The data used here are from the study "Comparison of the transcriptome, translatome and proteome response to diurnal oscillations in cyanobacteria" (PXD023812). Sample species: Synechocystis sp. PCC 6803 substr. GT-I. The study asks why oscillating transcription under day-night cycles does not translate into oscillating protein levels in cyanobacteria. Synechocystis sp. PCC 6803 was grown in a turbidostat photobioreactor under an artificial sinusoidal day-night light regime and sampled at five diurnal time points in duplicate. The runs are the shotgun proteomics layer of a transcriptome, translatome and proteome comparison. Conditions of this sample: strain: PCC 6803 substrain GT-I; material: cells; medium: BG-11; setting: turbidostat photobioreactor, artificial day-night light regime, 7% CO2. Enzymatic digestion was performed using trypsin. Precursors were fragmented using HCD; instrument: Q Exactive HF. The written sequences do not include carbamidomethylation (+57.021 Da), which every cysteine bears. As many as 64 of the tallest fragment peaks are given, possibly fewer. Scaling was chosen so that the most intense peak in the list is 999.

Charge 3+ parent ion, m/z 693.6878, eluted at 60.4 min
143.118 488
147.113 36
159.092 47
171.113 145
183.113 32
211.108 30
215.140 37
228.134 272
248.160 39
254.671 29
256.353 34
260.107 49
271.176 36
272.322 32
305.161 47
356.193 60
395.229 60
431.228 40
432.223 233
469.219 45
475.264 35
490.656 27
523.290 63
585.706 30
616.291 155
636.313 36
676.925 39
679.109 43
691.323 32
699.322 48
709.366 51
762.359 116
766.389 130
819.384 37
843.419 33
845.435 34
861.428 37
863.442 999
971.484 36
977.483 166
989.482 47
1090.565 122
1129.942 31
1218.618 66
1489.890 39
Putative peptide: GIGAGFMQVQLNPGWQFTK
Confidence: high
Elemental formula: C96H143N25O25S | Theoretical neutral mass: 2078.0408 Da | Precursor error: +0.4 ppm | Explained intensity: 83% | Cleavages seen: 14 of 18 | Protein match: Sll0319 protein (sll0319, P74789) | Neutral mass: 2078.042 Da | Residues the ladder does not order: G1-I2, A4-G5, F6-Q8
Peak assignments: {"143.118": "a2+", "147.113": "y1+", "159.092": "immonium W", "171.113": "b2+", "228.134": "b3+", "248.160": "y2+", "260.107": "int. MQ", "356.193": "b5+", "395.229": "y3+", "432.223": "y7++", "469.219": "int. PGWQ", "523.290": "y4+", "616.291": "b7-H2O+", "709.366": "y5+", "762.359": "b8+", "766.389": "y6+", "843.419": "b9-H2O+", "845.435": "y7-H2O+", "861.428": "b9+", "863.442": "y7+", "971.484": "b10-H2O+", "977.483": "y8+", "989.482": "b10+", "1090.565": "y9+", "1218.618": "y10+"}